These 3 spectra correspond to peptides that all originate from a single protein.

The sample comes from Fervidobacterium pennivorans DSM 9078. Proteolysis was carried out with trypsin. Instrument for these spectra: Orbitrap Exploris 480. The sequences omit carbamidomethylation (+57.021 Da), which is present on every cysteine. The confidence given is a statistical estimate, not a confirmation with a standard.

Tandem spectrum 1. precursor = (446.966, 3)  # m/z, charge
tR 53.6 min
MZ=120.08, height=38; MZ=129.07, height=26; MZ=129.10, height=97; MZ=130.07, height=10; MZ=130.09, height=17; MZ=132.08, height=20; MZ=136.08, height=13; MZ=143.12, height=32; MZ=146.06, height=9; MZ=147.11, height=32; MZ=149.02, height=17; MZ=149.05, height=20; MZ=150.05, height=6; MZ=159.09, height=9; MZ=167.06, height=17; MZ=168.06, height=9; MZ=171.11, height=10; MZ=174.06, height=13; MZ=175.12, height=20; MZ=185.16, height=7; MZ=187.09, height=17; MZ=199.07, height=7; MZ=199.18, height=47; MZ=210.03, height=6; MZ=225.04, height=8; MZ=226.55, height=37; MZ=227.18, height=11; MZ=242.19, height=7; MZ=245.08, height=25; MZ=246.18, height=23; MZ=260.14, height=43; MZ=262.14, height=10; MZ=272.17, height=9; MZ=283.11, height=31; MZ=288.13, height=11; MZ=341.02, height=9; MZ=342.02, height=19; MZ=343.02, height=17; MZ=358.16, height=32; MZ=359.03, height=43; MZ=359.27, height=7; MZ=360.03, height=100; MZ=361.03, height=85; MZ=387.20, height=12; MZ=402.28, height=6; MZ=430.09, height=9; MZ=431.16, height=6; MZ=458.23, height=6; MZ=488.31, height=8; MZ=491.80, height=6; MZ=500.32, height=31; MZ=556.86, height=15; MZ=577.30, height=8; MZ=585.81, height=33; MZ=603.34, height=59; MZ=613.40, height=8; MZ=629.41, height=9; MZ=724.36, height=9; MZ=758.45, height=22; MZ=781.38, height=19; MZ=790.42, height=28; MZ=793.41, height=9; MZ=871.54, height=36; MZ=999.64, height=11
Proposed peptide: IIIKIENLVKR
Assignment confidence: very strong, 99%
Assigned peaks: 175.12 is y1+ +R | 402.28 is y3+ +VK | 629.41 is y5+ +NL | 758.45 is y6+ +E | 871.54 is y7+ +I | 999.64 is y8+ +K | 500.32 is y8++ | 556.86 is y9++ +I | 613.40 is y10++ +I | 227.18 is b2+ +II | 491.80 is y8-NH3++ | 199.18 is a2+

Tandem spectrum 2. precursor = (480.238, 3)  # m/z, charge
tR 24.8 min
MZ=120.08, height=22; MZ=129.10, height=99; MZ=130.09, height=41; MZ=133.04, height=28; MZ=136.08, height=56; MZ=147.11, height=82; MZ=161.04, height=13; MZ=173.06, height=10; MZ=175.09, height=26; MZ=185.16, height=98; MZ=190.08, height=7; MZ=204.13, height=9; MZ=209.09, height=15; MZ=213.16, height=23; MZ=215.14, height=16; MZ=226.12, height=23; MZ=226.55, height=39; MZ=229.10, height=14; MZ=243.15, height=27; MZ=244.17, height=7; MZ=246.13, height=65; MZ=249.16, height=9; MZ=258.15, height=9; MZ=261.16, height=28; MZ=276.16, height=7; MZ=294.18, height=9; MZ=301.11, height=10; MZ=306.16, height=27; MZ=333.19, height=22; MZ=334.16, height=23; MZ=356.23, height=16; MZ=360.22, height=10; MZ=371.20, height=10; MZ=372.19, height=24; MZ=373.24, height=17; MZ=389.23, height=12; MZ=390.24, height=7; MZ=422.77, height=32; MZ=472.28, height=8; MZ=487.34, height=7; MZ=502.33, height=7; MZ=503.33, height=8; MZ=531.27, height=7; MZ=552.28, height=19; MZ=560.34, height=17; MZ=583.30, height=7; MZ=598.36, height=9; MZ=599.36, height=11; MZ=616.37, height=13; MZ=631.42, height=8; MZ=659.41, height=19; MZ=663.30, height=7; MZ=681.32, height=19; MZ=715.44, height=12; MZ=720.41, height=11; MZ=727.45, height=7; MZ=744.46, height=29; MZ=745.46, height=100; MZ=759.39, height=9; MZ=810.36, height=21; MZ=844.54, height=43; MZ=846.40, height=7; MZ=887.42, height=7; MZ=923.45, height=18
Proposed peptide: CINKLEEYQGGK
Assignment confidence: very strong, 99%
Assigned peaks: 147.11 is y1+ +K | 204.13 is y2+ +G | 261.16 is y3+ +G | 552.28 is y5+ +YQ | 681.32 is y6+ +E | 810.36 is y7+ +E | 923.45 is y8+ +L | 583.30 is y10++ +NK | 887.42 is b7+ | 129.10 is y1-H2O+ | 130.09 is y1-NH3+ | 243.15 is y3-H2O+ | 371.20 is y4-H2O+ | 372.19 is y4-NH3+ | 133.04 is a1+ | 246.13 is a2+ | 136.08 is Imm-Y

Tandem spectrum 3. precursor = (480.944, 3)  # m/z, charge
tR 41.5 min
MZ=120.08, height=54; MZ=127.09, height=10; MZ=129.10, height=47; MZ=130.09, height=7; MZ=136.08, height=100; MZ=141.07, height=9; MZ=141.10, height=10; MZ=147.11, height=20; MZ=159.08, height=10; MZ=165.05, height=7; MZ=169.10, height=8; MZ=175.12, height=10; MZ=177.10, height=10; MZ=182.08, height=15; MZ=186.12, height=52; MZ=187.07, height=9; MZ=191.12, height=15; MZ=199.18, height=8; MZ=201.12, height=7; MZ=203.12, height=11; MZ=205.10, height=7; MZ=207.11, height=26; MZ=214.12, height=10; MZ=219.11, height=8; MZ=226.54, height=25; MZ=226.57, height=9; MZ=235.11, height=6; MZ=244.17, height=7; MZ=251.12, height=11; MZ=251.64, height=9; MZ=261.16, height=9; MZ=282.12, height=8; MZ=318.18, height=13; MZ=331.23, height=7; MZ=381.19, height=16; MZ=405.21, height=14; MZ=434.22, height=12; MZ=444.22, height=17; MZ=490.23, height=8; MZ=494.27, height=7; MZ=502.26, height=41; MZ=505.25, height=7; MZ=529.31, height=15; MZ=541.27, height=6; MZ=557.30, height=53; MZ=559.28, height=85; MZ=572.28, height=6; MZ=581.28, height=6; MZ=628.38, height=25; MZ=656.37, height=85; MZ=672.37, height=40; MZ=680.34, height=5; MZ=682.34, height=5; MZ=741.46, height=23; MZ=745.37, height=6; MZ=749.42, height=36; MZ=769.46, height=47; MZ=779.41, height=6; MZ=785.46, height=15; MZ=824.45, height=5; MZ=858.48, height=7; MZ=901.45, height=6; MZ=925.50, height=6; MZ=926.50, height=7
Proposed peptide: RGETIVIIGPSGGGK
Assignment confidence: very strong, 99%
Assigned peaks: 147.11 is y1+ +K | 261.16 is y3+ +GG | 318.18 is y4+ +G | 405.21 is y5+ +S | 502.26 is y6+ +P | 251.64 is y6++ | 559.28 is y7+ +G | 672.37 is y8+ +I | 785.46 is y9+ +I | 444.22 is b4+ | 557.30 is b5+ +I | 656.37 is b6+ +V | 769.46 is b7+ +I | 129.10 is y1-H2O+ | 130.09 is y1-NH3+ | 186.12 is y2-H2O+ | 541.27 is y7-H2O+ | 529.31 is a5+ | 628.38 is a6+ | 741.46 is a7+

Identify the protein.
Amino acid ABC transporter ATP-binding protein, PAAT family (Ferpe_1206, H9UCQ1).

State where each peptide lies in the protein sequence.
IIIKIENLVKR (21-31), RGETIVIIGPSGGGK (47-61), CINKLEEYQGGK (67-78).

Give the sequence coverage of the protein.
15%, that is 38 of 260 residues.